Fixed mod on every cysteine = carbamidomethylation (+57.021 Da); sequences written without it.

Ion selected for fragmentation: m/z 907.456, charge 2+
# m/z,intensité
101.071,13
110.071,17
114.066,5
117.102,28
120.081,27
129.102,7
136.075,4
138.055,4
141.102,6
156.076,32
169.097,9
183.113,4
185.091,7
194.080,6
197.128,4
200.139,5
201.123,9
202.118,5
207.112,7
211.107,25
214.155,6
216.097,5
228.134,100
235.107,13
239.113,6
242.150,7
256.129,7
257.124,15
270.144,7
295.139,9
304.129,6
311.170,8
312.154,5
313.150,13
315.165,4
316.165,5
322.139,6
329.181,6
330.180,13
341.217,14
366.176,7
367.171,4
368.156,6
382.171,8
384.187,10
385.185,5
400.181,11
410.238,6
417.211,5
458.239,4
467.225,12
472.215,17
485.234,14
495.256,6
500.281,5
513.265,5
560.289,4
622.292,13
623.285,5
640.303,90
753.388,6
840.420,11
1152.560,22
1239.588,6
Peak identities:
101.071 → Imm-Q
110.071 → Imm-H
120.081 → Imm-F
141.102 → int PA-CO
156.076 → y1
169.097 → int PA
183.113 → int LS-H2O
185.091 → int SP
200.139 → a2
201.123 → int LS
207.112 → int SF-CO
211.107 → b2-NH3
214.155 → int QL-CO
216.097 → int SQ
228.134 → b2
235.107 → int SF
239.113 → y2-H2O
242.150 → int QL
256.129 → int PAS
257.124 → y2
295.139 → int PSQ-H2O
304.129 → int SFS-H2O
311.170 → int QLS-H2O
313.150 → int PSQ
322.139 → int SFS
329.181 → int QLS
341.217 → b3
367.171 → y3-H2O
368.156 → y3-NH3
384.187 → int PASQ
385.185 → y3
400.181 → int SPSQ
410.238 → b4-H2O
472.215 → y4
485.234 → int PASQT
513.265 → int PSQSL
622.292 → y6-H2O
640.303 → y6
753.388 → y7
840.420 → y8
1152.560 → y11
1239.588 → y12
Sequences that fit:
  VQLSFSPSQSLPASQTH	very high
Mods: none; Calculated monoisotopic mass: 1812.9006 Da; Intensity explained: 80%; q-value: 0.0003; Protein: Murinoglobulin 1 like 1 (Mug5, A0A8I5Y1T7); Residues: 557-573; Measured neutral mass: 1812.897 Da; Stretches of unproven order: V1-Q2, S4-F5, P7-Q9, P12-A13

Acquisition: Taxonomy: Rattus norvegicus. Sample details: method: nanoLC-MS/MS, data-dependent acquisition, label-free. The protease here was trypsin.